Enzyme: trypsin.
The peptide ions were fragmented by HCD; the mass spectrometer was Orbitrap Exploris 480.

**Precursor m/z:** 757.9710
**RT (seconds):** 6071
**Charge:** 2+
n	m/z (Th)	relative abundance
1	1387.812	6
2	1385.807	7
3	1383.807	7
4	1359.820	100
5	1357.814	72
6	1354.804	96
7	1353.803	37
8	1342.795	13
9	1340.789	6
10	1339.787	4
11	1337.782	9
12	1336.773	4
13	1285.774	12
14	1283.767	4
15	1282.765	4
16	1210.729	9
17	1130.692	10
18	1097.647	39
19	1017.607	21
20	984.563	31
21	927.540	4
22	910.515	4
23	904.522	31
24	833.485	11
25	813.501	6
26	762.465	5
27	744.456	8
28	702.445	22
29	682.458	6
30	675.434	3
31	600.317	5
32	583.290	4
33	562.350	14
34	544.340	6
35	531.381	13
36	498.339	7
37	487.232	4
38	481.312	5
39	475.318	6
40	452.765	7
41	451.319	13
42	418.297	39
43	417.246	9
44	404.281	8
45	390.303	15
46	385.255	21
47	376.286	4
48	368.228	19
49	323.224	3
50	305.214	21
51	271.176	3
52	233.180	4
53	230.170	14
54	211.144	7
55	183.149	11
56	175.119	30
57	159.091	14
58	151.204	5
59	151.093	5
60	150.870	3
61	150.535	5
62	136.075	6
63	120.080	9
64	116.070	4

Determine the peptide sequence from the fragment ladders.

The precursor ion (m/z 757.9710, charge 2+) has a neutral mass of 1513.927 Da.

With water plus a proton (19.018) as the starting point, the y ladder from the C-terminus reads:
y1 175.119: +156.101 = R
y3 385.255: +210.136 = a mass that would fit L/I + P
y4 498.339: +113.084 = L/I
y6 682.458: +184.119 = a mass that would fit A + L/I
y7 813.501: +131.043 = M
y8 927.540: +114.039 = N
y9 984.563: +57.023 = G
y10 1097.647: +113.084 = L/I
Gap between the last y ion and the whole peptide (MH+): 417.29 = L/I with the terminal +304.21

b series, reading in from the N-terminus, initial value a proton (1.007):
b1 418.297: +417.290 = L/I with the terminal +304.21
b2 531.381: +113.084 = L/I
b4 702.445: +171.064 = a mass that would fit G + N
b5 833.485: +131.040 = M
b6 904.522: +71.037 = A
b7 1017.607: +113.085 = L/I
b8 1130.692: +113.085 = L/I
Step from the last b ion to MH+ less water: 366.23 = an open gap

Sequence with mass gaps: (+304.21)-LLGNMALL[gap 210.136]R. Read L as L or I.

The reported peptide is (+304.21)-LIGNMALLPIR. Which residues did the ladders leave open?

210.136 Da is PI, whose residues add up to 210.137.
The whole peptide comes to 1513.934 Da, against 1513.927 measured.

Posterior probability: 99%
Explained peaks: y1 (175.12), y2-NH3 (271.18), cleaved tag (305.21), y3-NH3 (368.23), y3 (385.26), a1 (390.30), b1 (418.30), y4-NH3 (481.31), y4 (498.34), b2 (531.38), y6 (682.46), b4 (702.45), y7 (813.50), b5 (833.49), b6 (904.52), y8-NH3 (910.52), y8 (927.54), y9 (984.56), b7 (1017.61), y10 (1097.65), b8 (1130.69)